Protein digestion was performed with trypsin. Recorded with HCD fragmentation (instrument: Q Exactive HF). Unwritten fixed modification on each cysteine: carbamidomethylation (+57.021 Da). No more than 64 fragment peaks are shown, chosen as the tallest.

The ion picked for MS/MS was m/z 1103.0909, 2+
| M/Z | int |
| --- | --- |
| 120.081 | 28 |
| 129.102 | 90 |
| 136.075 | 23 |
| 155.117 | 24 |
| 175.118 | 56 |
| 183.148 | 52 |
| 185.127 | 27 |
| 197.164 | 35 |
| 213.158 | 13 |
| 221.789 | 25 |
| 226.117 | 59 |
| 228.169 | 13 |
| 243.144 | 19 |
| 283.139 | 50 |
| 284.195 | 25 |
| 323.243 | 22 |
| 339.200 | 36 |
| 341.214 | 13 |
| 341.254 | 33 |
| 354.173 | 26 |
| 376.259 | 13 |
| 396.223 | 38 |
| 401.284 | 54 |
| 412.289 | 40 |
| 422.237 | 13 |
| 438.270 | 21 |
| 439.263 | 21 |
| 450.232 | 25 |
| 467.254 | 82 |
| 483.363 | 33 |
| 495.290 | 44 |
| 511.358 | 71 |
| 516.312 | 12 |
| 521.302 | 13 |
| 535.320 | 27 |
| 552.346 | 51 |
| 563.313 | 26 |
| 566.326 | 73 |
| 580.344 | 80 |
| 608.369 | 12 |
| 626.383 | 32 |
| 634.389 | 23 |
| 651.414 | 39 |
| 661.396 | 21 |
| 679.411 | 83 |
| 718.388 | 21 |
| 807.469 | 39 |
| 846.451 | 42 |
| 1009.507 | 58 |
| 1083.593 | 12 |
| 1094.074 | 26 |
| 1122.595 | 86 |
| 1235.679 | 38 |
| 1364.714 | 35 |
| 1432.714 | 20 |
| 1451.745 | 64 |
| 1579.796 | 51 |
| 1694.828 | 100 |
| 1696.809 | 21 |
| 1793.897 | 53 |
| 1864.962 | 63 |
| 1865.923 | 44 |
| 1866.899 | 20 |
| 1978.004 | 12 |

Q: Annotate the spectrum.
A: 175.118 y1, 401.284 y3, 516.312 y4, 718.388 y6, 846.451 y7, 1009.507 y8, 1122.595 y9, 1235.679 y10, 1364.714 y11, 1451.745 y12, 1579.796 y13, 1694.828 y14, 1793.897 y15, 1864.962 y16, 1978.004 y17, 228.169 b2, 341.254 b3, 412.289 b4, 511.358 b5, 626.383 b6, 1083.593 b10, 323.243 b3-H2O, 608.369 b6-H2O, 483.363 a5, 1094.074 precursor-H2O(2+), 185.127 internal IA, 213.158 internal VI, 284.195 internal VIA, 136.075 Y immonium

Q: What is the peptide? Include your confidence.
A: KVIAVDQSEILYQAMDIIR 0.99

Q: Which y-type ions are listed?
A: y1, y3, y4, y6, y7, y8, y9, y10, y11, y12, y13, y14, y15, y16 and y17.

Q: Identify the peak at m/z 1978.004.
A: The peak at m/z 1978.004 comes from y17, that is, the last 17 residues (IAVDQSEILYQAMDIIR), charge 1+.